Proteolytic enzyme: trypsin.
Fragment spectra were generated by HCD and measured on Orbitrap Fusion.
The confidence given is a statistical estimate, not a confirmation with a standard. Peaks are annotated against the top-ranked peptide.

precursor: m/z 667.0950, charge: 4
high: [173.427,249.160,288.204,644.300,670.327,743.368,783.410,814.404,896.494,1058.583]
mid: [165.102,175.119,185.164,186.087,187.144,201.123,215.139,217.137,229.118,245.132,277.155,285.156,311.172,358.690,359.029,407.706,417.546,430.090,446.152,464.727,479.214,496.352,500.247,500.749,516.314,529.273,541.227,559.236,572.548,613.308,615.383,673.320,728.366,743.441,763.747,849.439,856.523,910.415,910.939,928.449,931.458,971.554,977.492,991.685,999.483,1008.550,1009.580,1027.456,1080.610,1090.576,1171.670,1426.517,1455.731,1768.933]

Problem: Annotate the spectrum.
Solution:
175.12,y1 +R
613.31,y5
670.33,y6 +G
783.41,y7 +L
896.49,y8 +L
1009.58,y9 +I
1080.61,y10 +A
529.27,b5
644.30,b6 +D
743.37,b7 +V
814.40,b8 +A
407.71,b8++
928.45,b9 +N
464.73,b9++
999.48,b10 +A
500.25,b10++
186.09,AN internal
201.12,LD-CO internal
229.12,LD internal
285.16,VAN internal
500.75,b10++ isotope

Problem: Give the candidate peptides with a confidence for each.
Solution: RAEATDVANAVLDGSDAILLGAETHR
Confidence in the match: secure, 99%

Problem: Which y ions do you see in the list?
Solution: y1, y5, y6, y7, y8, y9 and y10.

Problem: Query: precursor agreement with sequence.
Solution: Theoretical m/z = 667.0940, thus error = +1.6 ppm.

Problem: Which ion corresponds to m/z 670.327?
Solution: m/z 670.327 is due to y6, that is, the last 6 residues (GAETHR), charge 1+.

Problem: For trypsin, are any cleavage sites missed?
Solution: Cleavage did not occur after R1; the total is 1.